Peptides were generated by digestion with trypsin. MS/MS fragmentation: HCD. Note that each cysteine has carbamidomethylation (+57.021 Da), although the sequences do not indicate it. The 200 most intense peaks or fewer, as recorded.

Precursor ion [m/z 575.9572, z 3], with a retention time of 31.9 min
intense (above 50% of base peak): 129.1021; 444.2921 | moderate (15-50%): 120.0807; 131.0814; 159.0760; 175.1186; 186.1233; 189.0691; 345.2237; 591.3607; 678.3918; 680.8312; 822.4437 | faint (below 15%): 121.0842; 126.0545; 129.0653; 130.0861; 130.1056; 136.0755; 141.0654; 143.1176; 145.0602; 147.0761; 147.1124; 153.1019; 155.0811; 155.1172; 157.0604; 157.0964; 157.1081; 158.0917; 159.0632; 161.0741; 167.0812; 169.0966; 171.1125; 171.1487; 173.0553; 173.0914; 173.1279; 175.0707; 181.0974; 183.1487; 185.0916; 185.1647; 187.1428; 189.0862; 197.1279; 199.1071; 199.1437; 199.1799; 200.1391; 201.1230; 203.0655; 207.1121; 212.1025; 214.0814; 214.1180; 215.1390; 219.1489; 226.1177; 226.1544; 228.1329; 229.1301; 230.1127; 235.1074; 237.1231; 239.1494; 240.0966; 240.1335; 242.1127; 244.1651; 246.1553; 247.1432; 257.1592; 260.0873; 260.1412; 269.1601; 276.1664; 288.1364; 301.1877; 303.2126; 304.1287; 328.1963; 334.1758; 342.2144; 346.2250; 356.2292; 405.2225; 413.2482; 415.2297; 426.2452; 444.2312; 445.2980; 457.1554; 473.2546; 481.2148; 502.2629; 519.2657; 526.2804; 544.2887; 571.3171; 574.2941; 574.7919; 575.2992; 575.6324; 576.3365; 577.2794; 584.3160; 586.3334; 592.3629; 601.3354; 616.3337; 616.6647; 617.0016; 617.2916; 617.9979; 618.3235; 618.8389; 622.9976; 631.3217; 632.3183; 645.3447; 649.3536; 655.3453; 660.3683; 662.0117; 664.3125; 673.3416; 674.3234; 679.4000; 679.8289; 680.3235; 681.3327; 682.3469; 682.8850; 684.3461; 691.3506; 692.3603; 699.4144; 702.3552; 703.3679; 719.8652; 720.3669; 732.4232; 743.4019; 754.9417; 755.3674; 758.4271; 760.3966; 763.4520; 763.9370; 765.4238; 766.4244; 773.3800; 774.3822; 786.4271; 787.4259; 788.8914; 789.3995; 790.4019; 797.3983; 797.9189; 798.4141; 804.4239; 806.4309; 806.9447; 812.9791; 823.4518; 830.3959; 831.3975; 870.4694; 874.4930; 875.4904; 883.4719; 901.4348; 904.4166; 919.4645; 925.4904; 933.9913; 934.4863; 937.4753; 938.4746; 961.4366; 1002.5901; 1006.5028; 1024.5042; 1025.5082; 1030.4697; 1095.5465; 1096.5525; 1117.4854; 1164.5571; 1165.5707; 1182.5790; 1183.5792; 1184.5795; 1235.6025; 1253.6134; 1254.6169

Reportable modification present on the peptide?
Nope.

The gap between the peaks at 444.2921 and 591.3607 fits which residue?
That is a gap of 147.0686, so it matches phenylalanine (F) (residue mass 147.0684).

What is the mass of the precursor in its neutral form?
In daltons, 1724.850, from (m/z − 1.00728) × 3.

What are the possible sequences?
MGVGKASASDGSSFVVAR (firm, 99%)

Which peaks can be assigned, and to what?
* 120.0807 = imm. F
* 121.0842 = imm. F isotope
* 129.1021 = internal GV-CO
* 130.1056 = internal GV-CO isotope
* 131.0814 = internal AS-CO
* 141.0654 = internal AS-H2O
* 143.1176 = internal VA-CO
* 145.0602 = internal GS
* 147.0761 = internal SS-CO
* 157.0604 = internal SS-H2O
* 157.0964 = internal GV
* 157.1081 = y1-H2O
* 158.0917 = y1-NH3
* 159.0760 = internal AS
* 161.0741 = a2
* 171.1125 = internal VA
* 171.1487 = internal VV-CO
* 173.0553 = internal DG
* 175.0707 = internal SS
* 175.1186 = y1
* 186.1233 = internal GK
* 189.0691 = b2
* 199.1437 = internal VV
* 200.1391 = internal KA
* 203.0655 = internal SD
* 207.1121 = internal SF-CO
* 212.1025 = internal ASA-H2O
* 214.1180 = internal GVG
* 219.1489 = internal FV-CO
* 229.1301 = y2-NH3
* 230.1127 = internal ASA
* 235.1074 = internal SF
* 246.1553 = y2
* 247.1432 = internal FV
* 257.1592 = internal GKA
* 260.0873 = internal SDG
* 260.1412 = a3
* 288.1364 = b3
* 328.1963 = y3-NH3
* 334.1758 = internal SFV
* 342.2144 = internal GVGK
* 345.2237 = y3
* 346.2250 = y3 isotope
* 356.2292 = internal VGKA
* 444.2921 = y4
* 445.2980 = y4 isotope
* 473.2546 = b5
* 526.2804 = b6-H2O
* 544.2887 = b6
* 591.3607 = y5
* 592.3629 = y5 isotope
* 631.3217 = b7
* 678.3918 = y6
* 679.4000 = y6 isotope
* 682.3469 = y14-H2O++
* 684.3461 = b8-H2O
* 691.3506 = y14++
* 702.3552 = b8
* 719.8652 = y15++
* 720.3669 = y15++ isotope
* 760.3966 = y16-H2O++
* 765.4238 = y7
* 766.4244 = y7 isotope
* 789.3995 = b9
* 790.4019 = b9 isotope
* 797.9189 = y17++
* 798.4141 = y17++ isotope
* 822.4437 = y8
* 823.4518 = y8 isotope
* 904.4166 = b10
* 919.4645 = y9-H2O
* 937.4753 = y9
* 938.4746 = y9 isotope
* 961.4366 = b11
* 1006.5028 = y10-H2O
* 1024.5042 = y10
* 1025.5082 = y10 isotope
* 1030.4697 = b12-H2O
* 1095.5465 = y11
* 1096.5525 = y11 isotope
* 1117.4854 = b13-H2O
* 1164.5571 = y12-H2O
* 1165.5707 = y12-H2O isotope
* 1182.5790 = y12
* 1183.5792 = y12 isotope
* 1184.5795 = y12 2nd isotope
* 1235.6025 = y13-H2O
* 1253.6134 = y13
* 1254.6169 = y13 isotope

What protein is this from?
Golgi-associated plant pathogenesis-related protein 1 (GLIPR2, Q9H4G4), residues 115 to 132.

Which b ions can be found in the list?
b2, b3, b5, b6, b7, b8, b9, b10 and b11.

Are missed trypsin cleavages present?
1 in total, after K5.

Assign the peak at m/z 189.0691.
m/z 189.0691 is identified as b2, representing the first 2 residues (MG), charge 1+.